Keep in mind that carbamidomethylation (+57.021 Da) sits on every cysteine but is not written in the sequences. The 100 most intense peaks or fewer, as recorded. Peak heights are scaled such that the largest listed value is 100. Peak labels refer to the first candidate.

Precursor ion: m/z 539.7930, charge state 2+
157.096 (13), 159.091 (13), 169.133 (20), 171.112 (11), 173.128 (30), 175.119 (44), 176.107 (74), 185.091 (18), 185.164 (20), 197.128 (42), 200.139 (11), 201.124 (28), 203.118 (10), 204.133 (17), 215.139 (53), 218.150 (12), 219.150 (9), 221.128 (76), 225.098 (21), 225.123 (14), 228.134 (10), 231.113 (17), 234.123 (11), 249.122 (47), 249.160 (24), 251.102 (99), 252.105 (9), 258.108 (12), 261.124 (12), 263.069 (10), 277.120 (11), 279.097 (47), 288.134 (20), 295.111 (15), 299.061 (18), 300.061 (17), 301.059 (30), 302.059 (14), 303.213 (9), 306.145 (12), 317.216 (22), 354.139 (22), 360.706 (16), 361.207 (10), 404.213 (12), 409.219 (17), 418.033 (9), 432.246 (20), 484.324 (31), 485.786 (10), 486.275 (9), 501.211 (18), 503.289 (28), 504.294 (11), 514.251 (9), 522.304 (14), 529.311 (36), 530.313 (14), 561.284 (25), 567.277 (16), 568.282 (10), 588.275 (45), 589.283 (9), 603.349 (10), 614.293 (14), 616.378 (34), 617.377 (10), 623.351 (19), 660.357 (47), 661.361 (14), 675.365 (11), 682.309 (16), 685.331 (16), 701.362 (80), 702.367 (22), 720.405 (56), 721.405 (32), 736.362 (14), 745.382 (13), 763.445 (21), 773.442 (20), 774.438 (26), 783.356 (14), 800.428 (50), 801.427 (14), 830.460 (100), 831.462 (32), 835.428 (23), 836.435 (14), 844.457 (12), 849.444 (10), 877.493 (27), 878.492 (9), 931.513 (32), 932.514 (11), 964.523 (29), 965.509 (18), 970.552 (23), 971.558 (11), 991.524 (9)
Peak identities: 204.133 -> y2 +GK, 317.216 -> y3 +L, 432.246 -> y4 +D, 561.284 -> y5 +E, 660.357 -> y6 +V, 773.442 -> y7 +L, 830.460 -> y8 +G, 931.513 -> y9 +T, 249.122 -> b2 +FT, 306.145 -> b3 +G, 231.113 -> b2-H2O, 288.134 -> b3-H2O, 221.128 -> a2, 661.361 -> y6 isotope, 831.462 -> y8 isotope, 932.514 -> y9 isotope
Best match: FTGLVEDLGK - 0.99
Formula: C49H79N11O16 | Monoisotopic mass: 1077.5706 Da | Mass error: +0.8 ppm | Explained intensity: 22% | From protein: Riboflavin synthase (ribE, O67604) | Neutral mass: 1077.571 Da
Probably co-isolated: EIDPTLSFR [z=2] - 175.119 -> y1, 409.219 -> y3, 522.304 -> y4, 623.351 -> y5, 720.405 -> y6, 835.428 -> y7

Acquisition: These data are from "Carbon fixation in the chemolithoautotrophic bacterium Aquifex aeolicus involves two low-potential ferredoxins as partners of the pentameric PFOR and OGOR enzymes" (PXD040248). Sample from Aquifex aeolicus. Proteins were digested with trypsin. The peptide ions were fragmented by HCD; the mass spectrometer was Q Exactive.